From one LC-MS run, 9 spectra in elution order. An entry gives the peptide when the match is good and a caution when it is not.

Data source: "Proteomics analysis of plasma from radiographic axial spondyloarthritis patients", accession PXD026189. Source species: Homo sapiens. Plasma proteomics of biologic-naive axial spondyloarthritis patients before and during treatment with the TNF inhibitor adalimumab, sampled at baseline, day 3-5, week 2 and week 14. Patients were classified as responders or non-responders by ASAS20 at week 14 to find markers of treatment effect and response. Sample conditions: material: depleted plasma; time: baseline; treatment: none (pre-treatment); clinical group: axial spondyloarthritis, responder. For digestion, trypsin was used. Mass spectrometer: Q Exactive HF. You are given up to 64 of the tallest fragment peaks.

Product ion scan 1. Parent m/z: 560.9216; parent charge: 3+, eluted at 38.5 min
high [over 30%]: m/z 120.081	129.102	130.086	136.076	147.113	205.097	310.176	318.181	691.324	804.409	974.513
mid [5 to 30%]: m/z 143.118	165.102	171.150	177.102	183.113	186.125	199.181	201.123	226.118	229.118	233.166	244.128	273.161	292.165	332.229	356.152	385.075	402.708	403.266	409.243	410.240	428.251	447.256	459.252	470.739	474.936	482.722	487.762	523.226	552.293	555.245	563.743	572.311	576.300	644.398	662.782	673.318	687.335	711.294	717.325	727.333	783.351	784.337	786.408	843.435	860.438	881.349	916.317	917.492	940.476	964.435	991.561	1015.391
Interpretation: LDKAC[Carbamidomethyl]EPGVDYVYK and an aluminium ion in place of three protons (+23.958 Da), position not fixed by the fragments (confidence 90%)
Identified fragments:
129.102 y1-18
310.176 y2
147.113 y1
136.076 immonium Y
130.086 y1-17
572.311 y4
201.123 a2
687.335 y5
409.243 y3
229.118 b2
940.476 y8
470.739 y8^2+
784.337 y13^2+
292.165 y2-18
385.075 int AC[Carbamidomethyl]E[Cation:Al]
410.240 b4-18
428.251 b4
662.782 y11^2+
786.408 y6
555.245 parent-17^3+
523.226 y13^3+
843.435 y7

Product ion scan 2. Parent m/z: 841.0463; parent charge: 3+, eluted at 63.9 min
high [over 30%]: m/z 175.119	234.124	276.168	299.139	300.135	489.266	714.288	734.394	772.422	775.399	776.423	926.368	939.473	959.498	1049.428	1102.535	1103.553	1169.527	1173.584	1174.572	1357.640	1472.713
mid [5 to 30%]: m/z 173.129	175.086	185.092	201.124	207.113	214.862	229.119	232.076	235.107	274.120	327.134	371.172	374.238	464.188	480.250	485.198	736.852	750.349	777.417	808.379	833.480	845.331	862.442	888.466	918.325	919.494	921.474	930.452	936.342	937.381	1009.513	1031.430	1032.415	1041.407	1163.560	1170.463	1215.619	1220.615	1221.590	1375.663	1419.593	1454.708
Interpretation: SGAGTEDSAC[Carbamidomethyl]IPW[Oxidation]AYYSTVDQVK (confidence 40%)
Identified fragments:
776.423 y7
939.473 y8
1173.584 y10
1102.535 y9
1357.640 y11-18
1472.713 y12
489.266 y4
1049.428 b11
371.172 int PW[Oxidation]A
936.342 b10
918.325 b10-18
485.198 b6-18
374.238 y3
736.852 y12^2+
1419.593 b14
1031.430 b11-18
1375.663 y11
921.474 y8-18
1454.708 y12-18

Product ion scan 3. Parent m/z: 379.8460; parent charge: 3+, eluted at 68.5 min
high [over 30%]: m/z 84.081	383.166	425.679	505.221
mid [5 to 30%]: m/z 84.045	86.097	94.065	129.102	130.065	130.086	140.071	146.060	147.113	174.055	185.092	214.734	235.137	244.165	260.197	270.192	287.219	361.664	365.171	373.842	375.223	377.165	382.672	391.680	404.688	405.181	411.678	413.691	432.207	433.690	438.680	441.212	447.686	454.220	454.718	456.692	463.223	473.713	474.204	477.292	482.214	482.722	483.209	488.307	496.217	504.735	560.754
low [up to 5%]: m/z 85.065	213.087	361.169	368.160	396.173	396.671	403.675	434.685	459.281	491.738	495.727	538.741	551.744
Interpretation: no peptide assigned

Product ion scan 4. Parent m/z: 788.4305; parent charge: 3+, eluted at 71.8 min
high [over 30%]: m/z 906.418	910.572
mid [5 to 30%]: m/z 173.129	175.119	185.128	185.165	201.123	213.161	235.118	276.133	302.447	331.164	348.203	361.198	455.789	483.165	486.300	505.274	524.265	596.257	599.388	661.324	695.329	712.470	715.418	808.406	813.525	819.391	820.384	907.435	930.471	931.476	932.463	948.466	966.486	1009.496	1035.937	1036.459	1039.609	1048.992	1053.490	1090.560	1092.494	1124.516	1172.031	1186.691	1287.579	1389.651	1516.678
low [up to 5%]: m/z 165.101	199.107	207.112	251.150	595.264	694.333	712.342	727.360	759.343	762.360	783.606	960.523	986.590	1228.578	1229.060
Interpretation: AIMEKLEM[Oxidation]SKFQ[Deamidated]PTLLTLPR (confidence 55%); AIM[Oxidation]EKLEMSKFQ[Deamidated]PTLLTLPR (confidence 35%)
The doubt is over which residue is modified.
Identified fragments (first sequence):
910.572 y8
1186.691 y10
175.119 y1
455.789 y8^2+
185.128 b2
1039.609 y9
599.388 y5
486.300 y4
712.470 y6
813.525 y7
727.360 b12^2+

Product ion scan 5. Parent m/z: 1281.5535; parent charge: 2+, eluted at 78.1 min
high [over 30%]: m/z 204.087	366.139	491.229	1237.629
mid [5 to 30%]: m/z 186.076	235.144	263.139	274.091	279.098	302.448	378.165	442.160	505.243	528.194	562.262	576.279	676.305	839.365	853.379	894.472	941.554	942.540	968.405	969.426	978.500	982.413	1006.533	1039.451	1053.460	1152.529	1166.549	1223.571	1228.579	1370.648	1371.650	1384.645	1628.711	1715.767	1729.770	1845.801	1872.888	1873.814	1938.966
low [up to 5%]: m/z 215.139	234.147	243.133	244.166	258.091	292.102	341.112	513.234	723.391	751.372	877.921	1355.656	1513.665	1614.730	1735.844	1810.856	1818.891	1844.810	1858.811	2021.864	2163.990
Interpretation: not identified

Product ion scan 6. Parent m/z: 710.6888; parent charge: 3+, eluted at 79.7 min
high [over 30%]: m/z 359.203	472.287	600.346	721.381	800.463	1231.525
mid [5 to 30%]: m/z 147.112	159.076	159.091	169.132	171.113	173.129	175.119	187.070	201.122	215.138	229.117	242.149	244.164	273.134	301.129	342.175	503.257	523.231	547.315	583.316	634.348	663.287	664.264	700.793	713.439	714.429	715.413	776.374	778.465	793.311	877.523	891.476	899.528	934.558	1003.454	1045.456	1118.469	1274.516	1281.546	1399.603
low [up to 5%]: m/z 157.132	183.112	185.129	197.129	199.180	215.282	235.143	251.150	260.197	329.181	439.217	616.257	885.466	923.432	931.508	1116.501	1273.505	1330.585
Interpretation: DAPDHQELN[Ammonia-loss]LDVSLQLPSR (confidence 70%)
Identified fragments:
800.463 y7
1231.525 b11
600.346 y5
359.203 y3
472.287 y4
713.439 y6
899.528 y8
175.119 y1
201.122 int SL
173.129 int SL-28
793.311 b7
159.076 a2
187.070 b2
1399.603 b13-18
583.316 y5-17
664.264 b6
242.149 int LQ
229.117 int LD
700.793 b13-17^2+
342.175 y3-17
183.112 int SL-18
1330.585 b12
616.257 b11^2+
329.181 int SLQ
1116.501 b10
439.217 int LN[Ammonia-loss]LD

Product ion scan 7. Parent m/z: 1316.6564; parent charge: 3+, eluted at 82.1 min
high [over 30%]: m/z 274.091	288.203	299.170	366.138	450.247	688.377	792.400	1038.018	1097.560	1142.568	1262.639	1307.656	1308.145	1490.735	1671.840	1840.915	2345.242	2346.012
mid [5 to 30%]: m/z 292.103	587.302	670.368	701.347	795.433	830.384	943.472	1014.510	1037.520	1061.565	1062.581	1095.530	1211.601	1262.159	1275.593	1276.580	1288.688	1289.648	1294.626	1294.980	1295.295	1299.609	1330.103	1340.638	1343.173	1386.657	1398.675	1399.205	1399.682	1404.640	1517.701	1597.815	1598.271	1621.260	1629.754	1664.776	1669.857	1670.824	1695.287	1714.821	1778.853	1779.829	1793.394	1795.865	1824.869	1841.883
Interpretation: NAIGGKFPLYNLGFGNNLNYN[Deamidated]FLENM[Oxidation]ALENHGFAR with an M+1 precursor (confidence 30%); NAIGGKFPLYNLGFGNN[Deamidated]LNYNFLENM[Oxidation]ALENHGFAR with an M+1 precursor (confidence 25%); NAIGGKFPLYNLGFGN[Deamidated]NLNYNFLENM[Oxidation]ALENHGFAR with an M+1 precursor (confidence 15%); NAIGGKFPLYNLGFGNNLNYNFLENM[Oxidation]ALENHGFAR with an M+2 precursor (confidence 10%)
The 1 Da shift has two readings: isotope or deamidation.
Identified fragments (first sequence):
688.377 b7
450.247 y4
299.170 b3
1014.510 y9
830.384 y7
1404.640 y12
1824.869 y32^2+
701.347 y6
1517.701 y13
1288.688 b12
1275.593 y11
587.302 y5
1664.776 y14
1779.829 y15
1695.287 y29-17^2+
1621.260 y28-18^2+
943.472 y8
1330.103 y23^2+
1340.638 y12-64
1061.565 b10
670.368 b7-18
1386.657 y24^2+

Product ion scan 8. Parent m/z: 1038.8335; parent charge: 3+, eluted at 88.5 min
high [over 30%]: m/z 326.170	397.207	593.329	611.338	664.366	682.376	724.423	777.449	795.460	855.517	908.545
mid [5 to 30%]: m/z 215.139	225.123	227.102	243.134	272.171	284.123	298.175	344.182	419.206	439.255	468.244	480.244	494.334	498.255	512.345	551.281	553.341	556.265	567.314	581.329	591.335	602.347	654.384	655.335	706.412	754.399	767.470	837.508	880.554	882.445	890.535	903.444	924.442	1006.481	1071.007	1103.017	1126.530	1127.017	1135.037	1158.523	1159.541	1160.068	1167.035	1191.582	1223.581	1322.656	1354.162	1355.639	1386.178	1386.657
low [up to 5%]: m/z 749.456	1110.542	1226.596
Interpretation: ELTPEVLQEWLDELEEM[Dioxidation]MLVVHM[Oxidation]PR (confidence 15%); ELTPEVLQEWLDELEEMM[Dioxidation]LVVHM[Oxidation]PR (confidence 15%); ELTPEVLQEW[Dioxidation]LDELEEMMLVVHM[Oxidation]PR (confidence 5%)
The doubt is over which residue is modified.
Identified fragments (first sequence):
326.170 b3-18
215.139 a2
655.335 y5
243.134 b2
556.265 y4
272.171 y2
1354.162 y22-64^2+
419.206 y3
1223.581 y19^2+
1191.582 y19-64^2+
1355.639 y11-64
1135.037 y18-64^2+
1103.017 y17^2+
1386.178 y22^2+
754.399 y6
1167.035 y18^2+
924.442 y22^3+
1071.007 y17-64^2+
591.335 y5-64
225.123 b2-18
1158.523 y18-17^2+
344.182 b3
1226.596 y10-64

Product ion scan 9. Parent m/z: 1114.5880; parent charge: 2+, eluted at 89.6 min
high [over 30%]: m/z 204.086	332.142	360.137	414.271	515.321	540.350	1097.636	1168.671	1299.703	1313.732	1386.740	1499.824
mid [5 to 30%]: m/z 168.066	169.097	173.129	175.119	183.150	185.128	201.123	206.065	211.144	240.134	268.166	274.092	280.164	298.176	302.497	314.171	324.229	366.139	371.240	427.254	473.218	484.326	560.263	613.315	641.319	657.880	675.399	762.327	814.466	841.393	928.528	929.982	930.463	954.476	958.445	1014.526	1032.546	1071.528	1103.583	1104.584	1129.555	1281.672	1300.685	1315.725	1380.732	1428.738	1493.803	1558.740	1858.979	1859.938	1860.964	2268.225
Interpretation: WFRQALQGRERPSGGPEVR with an M+2 precursor (confidence 30%); IAELLGM[Oxidation]DLATLEITAHNER with an M+2 precursor (confidence 10%)
More than one sequence is compatible with the scan.
Identified fragments (first sequence):
175.119 y1
1104.584 parent-18^2+
1428.738 b11